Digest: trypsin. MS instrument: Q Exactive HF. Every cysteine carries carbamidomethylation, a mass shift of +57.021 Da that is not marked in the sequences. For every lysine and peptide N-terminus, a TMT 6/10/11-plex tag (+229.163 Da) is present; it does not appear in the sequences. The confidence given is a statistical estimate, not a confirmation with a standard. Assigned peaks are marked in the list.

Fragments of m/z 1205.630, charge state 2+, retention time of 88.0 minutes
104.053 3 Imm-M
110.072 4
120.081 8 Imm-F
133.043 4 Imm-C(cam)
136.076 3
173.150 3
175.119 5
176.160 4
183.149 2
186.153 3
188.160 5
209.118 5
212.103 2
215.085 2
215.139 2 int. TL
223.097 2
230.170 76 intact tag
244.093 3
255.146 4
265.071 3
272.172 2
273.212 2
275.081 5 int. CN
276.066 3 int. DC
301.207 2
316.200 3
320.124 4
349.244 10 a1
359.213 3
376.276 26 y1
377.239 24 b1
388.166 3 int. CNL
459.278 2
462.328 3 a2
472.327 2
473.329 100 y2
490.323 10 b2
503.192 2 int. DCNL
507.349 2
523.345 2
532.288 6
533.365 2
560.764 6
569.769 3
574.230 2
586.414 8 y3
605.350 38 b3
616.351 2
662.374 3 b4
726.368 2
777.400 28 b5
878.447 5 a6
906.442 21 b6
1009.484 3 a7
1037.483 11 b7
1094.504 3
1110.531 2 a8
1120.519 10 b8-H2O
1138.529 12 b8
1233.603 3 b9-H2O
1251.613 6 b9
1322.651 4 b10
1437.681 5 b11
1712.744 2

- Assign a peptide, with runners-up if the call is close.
  FLDGDEMTLADCNLLPK, probability 99%

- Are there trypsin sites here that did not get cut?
  Missed cleavages: none.

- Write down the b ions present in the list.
  b1, b2, b3, b4, b5, b6, b7, b8, b9, b10 and b11.

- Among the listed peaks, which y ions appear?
  y1, y2 and y3.

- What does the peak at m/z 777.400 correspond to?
  The ion b5 gives the peak at m/z 777.400; it corresponds to the first 5 residues (FLDGD), charge 1+.